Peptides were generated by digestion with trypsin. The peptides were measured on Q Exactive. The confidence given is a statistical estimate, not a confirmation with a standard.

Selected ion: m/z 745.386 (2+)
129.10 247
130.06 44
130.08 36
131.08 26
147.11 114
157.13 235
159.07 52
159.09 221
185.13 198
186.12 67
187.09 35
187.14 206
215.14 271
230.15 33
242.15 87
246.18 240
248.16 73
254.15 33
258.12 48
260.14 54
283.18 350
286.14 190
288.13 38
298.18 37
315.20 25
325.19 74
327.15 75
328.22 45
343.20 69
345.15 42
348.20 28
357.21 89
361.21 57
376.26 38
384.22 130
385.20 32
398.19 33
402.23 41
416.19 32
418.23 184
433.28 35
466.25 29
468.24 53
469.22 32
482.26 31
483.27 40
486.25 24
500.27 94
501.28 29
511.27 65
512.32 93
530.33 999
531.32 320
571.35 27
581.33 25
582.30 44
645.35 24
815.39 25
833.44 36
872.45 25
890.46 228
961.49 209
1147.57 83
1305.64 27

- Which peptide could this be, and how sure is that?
  1. ALGTWAGSTDPGKTK	very strong

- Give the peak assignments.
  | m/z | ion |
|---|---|
| 530.33 | y5+ |
| 283.18 | internal PGK |
| 157.13 | a2+ |
| 890.46 | y9+ |
| 159.09 | immonium W |
| 961.49 | y10+ |
| 185.13 | b2+ |
| 384.22 | internal PGKT |
| 147.11 | y1+ |
| 512.32 | y5-H2O+ |
| 242.15 | b3+ |
| 1147.57 | y11+ |
| 327.15 | internal GTW-H2O |
| 325.19 | b4-H2O+ |
| 248.16 | y2+ |
| 343.20 | b4+ |
| 186.12 | internal GK |
| 511.27 | b5-H2O+ |
| 260.14 | internal TW-CO |
| 159.07 | internal GT |
| 258.12 | internal WA |
| 582.30 | b6-H2O+ |
| 345.15 | internal GTW |
| 288.13 | internal TW |
| 376.26 | y3+ |
| 833.44 | y8+ |
| 130.08 | y1-NH3+ |
| 433.28 | y4+ |
| 230.15 | y2-H2O+ |
| 416.19 | internal GTWA |
| 1305.64 | y13+ |
| 315.20 | a4+ |
| 872.45 | y9-H2O+ |
| 645.35 | y6+ |

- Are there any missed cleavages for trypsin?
  After K13; 1 in total.